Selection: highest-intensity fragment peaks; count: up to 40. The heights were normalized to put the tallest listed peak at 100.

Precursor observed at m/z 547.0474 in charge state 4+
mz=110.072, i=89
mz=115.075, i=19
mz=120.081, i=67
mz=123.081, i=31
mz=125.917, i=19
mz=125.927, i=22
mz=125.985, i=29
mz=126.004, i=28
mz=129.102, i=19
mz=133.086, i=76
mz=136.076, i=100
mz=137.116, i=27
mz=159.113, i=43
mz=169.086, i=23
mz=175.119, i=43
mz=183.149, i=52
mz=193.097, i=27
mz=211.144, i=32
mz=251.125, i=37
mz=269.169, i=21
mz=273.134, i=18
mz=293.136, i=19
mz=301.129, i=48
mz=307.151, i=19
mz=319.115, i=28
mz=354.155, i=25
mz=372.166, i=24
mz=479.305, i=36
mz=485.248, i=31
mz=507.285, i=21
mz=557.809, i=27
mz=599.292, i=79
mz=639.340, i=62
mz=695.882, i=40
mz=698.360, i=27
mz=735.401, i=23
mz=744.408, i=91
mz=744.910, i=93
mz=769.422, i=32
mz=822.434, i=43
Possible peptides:
* HYALNVPLYTHFTSPIRR 0.99
Formula: C102H153N29O25; Theoretical neutral mass: 2184.1592 Da; Explained intensity: 62%; Bonds covered: 10 of 17; Species: Homo sapiens; Observed mass: 2184.160 Da; Residues the ladder does not order: H1-Y2, H11-R17
Interpreted peaks:
mz=110.072, i=89, assignment=imm. H
mz=115.075, i=19, assignment=unknown
mz=120.081, i=67, assignment=imm. F
mz=123.081, i=31, assignment=unknown
mz=125.917, i=19, assignment=unknown
mz=125.927, i=22, assignment=unknown
mz=125.985, i=29, assignment=unknown
mz=126.004, i=28, assignment=unknown
mz=129.102, i=19, assignment=unknown
mz=133.086, i=76, assignment=unknown
mz=136.076, i=100, assignment=imm. Y
mz=137.116, i=27, assignment=unknown
mz=159.113, i=43, assignment=unknown
mz=169.086, i=23, assignment=unknown
mz=175.119, i=43, assignment=y1
mz=183.149, i=52, assignment=internal PL-CO
mz=193.097, i=27, assignment=unknown
mz=211.144, i=32, assignment=internal PL
mz=251.125, i=37, assignment=unknown
mz=269.169, i=21, assignment=unknown
mz=273.134, i=18, assignment=a2
mz=293.136, i=19, assignment=unknown
mz=301.129, i=48, assignment=b2
mz=307.151, i=19, assignment=unknown
mz=319.115, i=28, assignment=unknown
mz=354.155, i=25, assignment=b3-H2O
mz=372.166, i=24, assignment=b3
mz=479.305, i=36, assignment=unknown
mz=485.248, i=31, assignment=b4
mz=507.285, i=21, assignment=y8(2+)
mz=557.809, i=27, assignment=y9(2+)
mz=599.292, i=79, assignment=b5
mz=639.340, i=62, assignment=y10(2+)
mz=695.882, i=40, assignment=y11(2+)
mz=698.360, i=27, assignment=b6
mz=735.401, i=23, assignment=y12-H2O(2+)
mz=744.408, i=91, assignment=y12(2+)
mz=744.910, i=93, assignment=y12(2+)+i
mz=769.422, i=32, assignment=unknown
mz=822.434, i=43, assignment=unknown

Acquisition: Material from Homo sapiens was analysed. Sample conditions: strain: Daudi; material: Burkitt lymphoma cells; extract: phosphotyrosine enrichment; method: Q Exactive LC-MS/MS. The proteins had been digested by trypsin. Fragmentation | HCD.